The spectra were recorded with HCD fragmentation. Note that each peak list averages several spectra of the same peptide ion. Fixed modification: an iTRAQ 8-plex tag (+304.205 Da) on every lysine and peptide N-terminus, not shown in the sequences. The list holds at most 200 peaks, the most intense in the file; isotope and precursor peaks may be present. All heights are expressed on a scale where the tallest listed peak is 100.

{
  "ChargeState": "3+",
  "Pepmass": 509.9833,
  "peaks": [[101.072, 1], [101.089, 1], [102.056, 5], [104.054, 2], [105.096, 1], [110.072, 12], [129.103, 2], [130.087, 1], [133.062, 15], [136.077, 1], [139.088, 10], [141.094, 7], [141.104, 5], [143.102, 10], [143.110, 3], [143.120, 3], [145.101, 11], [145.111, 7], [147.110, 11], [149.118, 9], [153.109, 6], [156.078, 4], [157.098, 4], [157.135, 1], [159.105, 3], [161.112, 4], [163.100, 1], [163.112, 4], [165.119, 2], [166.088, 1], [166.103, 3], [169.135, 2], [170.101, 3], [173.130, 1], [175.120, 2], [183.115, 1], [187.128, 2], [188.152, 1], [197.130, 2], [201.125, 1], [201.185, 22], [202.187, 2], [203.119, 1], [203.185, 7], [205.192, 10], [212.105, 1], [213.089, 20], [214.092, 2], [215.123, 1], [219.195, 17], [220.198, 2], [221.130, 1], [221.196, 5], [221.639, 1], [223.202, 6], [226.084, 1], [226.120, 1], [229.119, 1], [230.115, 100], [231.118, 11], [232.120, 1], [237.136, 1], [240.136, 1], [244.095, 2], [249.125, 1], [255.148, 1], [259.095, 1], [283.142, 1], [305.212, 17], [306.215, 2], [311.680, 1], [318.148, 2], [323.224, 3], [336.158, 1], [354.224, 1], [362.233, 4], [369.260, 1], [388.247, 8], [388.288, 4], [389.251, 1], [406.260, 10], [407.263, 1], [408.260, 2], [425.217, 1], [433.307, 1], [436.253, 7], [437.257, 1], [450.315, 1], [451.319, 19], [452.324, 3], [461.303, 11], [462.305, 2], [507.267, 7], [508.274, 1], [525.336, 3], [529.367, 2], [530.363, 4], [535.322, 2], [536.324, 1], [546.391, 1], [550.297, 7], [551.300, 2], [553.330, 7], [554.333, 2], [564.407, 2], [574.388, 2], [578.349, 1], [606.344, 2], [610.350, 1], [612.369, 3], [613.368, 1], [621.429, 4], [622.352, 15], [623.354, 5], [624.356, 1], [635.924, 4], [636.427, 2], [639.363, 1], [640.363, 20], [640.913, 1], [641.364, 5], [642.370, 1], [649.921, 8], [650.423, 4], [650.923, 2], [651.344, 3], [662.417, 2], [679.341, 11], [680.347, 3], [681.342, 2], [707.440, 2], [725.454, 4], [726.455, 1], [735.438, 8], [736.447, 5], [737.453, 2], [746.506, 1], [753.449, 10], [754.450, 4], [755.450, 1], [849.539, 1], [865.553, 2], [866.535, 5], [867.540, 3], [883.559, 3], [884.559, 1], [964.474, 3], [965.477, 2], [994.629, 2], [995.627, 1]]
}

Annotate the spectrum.
133.062 [y1 +N] | 230.115 [y2 +P] | 662.417 [y3 +K] | 406.260 [b1 +T] | 553.330 [b2 +F] | 640.363 [b3 +S] | 753.449 [b4 +I] | 866.535 [b5 +I] | 649.921 [b6++ +K] | 212.105 [y2-H2O] | 213.089 [y2-NH3] | 535.322 [b2-H2O] | 622.352 [b3-H2O] | 735.438 [b4-H2O] | 640.913 [b6-H2O++] | 525.336 [a2] | 612.369 [a3] | 725.454 [a4] | 746.506 [internal-SIIK] | 305.212 [cleaved tag] | 214.092 [y2-NH3 M+1] | 231.118 [y2 M+1] | 232.120 [y2 M+2] | 306.215 [cleaved tag M+1] | 407.263 [b1 M+1] | 536.324 [b2-H2O M+1] | 554.333 [b2 M+1] | 613.368 [a3 M+1] | 623.354 [b3-H2O M+1] | 624.356 [b3-H2O M+2] | 641.364 [b3 M+1] | 642.370 [b3 M+2] | 650.423 [b6++ M+1] | 650.923 [b6++ M+2] | 726.455 [a4 M+1] | 736.447 [b4-H2O M+1] | 737.453 [b4-H2O M+2] | 754.450 [b4 M+1] | 755.450 [b4 M+2] | 867.540 [b5 M+1]

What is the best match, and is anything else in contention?
TFSIIKPN (0.99)

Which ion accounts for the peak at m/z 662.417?
The identity of the m/z 662.417 peak is y3: the last 3 residues (KPN), charge 1+.